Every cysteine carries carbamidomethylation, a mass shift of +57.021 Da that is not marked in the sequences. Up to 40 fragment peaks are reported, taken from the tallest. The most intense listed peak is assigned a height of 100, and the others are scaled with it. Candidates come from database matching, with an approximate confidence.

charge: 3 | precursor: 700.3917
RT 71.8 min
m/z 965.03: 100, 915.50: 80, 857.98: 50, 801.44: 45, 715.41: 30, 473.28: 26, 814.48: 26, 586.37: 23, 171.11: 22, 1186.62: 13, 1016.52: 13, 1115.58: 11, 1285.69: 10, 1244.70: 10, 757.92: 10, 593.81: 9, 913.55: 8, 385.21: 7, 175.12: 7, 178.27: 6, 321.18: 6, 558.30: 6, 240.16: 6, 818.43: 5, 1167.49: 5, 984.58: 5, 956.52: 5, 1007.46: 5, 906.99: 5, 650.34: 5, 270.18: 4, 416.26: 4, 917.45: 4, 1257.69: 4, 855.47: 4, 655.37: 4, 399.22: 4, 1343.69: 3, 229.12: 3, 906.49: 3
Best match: AVVDLSNRPYAVVELGLQR
Chance of being right: 99%
Formula: C93H155N27O28; Share of listed intensity explained: 89%; Backbone bonds with an ion: 14 of 18; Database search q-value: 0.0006; Species: Saccharomyces cerevisiae; Residues whose order the peaks leave open: A1-V2, N7-R8, P9-Y10, L17-Q18
Peak assignments:
b2+: 171.11
y1+: 175.12
DL internal: 229.12
b3+: 270.18
b4+: 385.21
AVVE internal: 399.22
y3+: 416.26
y4+: 473.28
b10++: 558.30
y5+: 586.37
b11++: 593.81
y6+: 715.41
y13++: 757.92
y14++: 801.44
y7+: 814.48
b8+: 855.47
y15++: 857.98
y16-H2O++: 906.49
y16-NH3++: 906.99
y8+: 913.55
y16++: 915.50
y17-NH3++: 956.52
y17++: 965.03
y9+: 984.58
b10+: 1115.58
b11+: 1186.62
y11+: 1244.70
a12+: 1257.69
b12+: 1285.69

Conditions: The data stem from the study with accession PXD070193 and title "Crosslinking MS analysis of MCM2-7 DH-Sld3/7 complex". Material from Saccharomyces cerevisiae was analysed. Crosslinking mass spectrometry was used to check the 3D organisation of the phosphorylated MCM2-7 double hexamer bound to Sld3-Sld7, especially the flexible Sld3/7 regions, in support of cryo-EM models. A single BS3-crosslinked preparation was digested and fractionated by size exclusion chromatography, and each fraction was analysed by LC-MS/MS, with some fractions injected twice. Sample conditions: run type: fraction series; material: purified MCM2-7 double hexamer-Sld3/Sld7 protein complex; treatment: BS3 crosslinking; dose: 5 mM BS3; extract: tryptic peptides, size exclusion enriched crosslinked peptides; fraction: SEC fraction 9. The sample was digested using trypsin. The spectra were recorded on Orbitrap Fusion Lumos.